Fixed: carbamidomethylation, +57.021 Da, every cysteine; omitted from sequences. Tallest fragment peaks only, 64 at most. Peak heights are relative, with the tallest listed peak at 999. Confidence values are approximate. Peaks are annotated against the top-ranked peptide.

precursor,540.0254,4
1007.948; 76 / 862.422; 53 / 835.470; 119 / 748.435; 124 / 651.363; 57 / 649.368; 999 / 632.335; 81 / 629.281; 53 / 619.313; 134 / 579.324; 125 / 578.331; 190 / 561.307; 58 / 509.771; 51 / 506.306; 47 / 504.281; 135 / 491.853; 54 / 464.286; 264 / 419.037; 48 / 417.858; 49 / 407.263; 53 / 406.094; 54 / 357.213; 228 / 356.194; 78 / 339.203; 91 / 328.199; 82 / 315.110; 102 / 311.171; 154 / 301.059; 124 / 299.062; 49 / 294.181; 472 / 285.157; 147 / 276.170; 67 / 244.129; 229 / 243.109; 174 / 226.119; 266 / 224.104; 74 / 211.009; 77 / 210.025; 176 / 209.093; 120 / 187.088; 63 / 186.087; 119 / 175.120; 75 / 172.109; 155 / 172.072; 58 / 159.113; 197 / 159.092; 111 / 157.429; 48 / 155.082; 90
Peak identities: 294.181 [y2] | 407.263 [y3] | 464.286 [y4] | 578.331 [y5] | 649.368 [y6] | 748.435 [y7] | 835.470 [y8] | 244.129 [b2] | 357.213 [b3] | 504.281 [b4] | 619.313 [b5] | 276.170 [y2-H2O] | 561.307 [y5-NH3] | 632.335 [y6-NH3] | 226.119 [b2-H2O] | 339.203 [b3-H2O] | 155.082 [int(PG)] | 172.072 [int(NG)] | 186.087 [int(AN)] | 243.109 [int(ANG)] | 285.157 [int(VAN)] | 315.110 [int(PGC)] | 356.194 [int(ANGL)]
Peptide call: DKIFDNKFPGCSVANGLFK
Confidence: very high
Molecular formula: C98H149N25O28S | Theoretical neutral mass: 2156.0725 Da | Share of listed intensity explained: 66% | Backbone bonds with an ion: 11 of 18 | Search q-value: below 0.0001 | Protein: Uncharacterized protein (LtaPh_2702300, A0A640KIW7) | Location: 51-69 | Precursor neutral mass: 2156.072 Da | Stretches of unproven order: D1-K2, N6-C11, F18-K19

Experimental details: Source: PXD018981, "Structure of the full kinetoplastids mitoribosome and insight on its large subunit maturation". Species in the dataset: Leishmania tarentolae and Trypanosoma cruzi cruzi. The protease used was trypsin. For these measurements the instrument was Q Exactive.